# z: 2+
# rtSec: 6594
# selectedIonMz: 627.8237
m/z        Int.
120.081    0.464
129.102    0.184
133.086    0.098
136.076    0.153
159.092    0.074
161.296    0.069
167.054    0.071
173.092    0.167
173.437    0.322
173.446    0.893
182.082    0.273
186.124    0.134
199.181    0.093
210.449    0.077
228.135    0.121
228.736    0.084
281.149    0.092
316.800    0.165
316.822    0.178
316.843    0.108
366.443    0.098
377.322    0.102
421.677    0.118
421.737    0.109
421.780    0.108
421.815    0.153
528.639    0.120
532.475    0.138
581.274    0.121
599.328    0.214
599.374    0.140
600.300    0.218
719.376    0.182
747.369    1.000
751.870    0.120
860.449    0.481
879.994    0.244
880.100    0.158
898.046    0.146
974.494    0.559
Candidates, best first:
1) KEAEAAFLNVY [0.99]
Chemical formula: C58H87N13O18; Theoretical neutral mass: 1253.6292 Da; Precursor error: +2.9 ppm; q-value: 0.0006; Protein's organism: Homo sapiens; Order not fixed by the main ion series: K1-A6
Explained peaks:
120.081  imm(F)
136.076  imm(Y)
182.082  y1
281.149  y2
600.300  b6
719.376  a7
747.369  b7
860.449  b8
974.494  b9

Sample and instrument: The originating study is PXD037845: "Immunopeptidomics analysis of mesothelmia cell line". Organism of origin: Homo sapiens. No protease step here; the peptides were measured undigested. Data were collected on Orbitrap Fusion.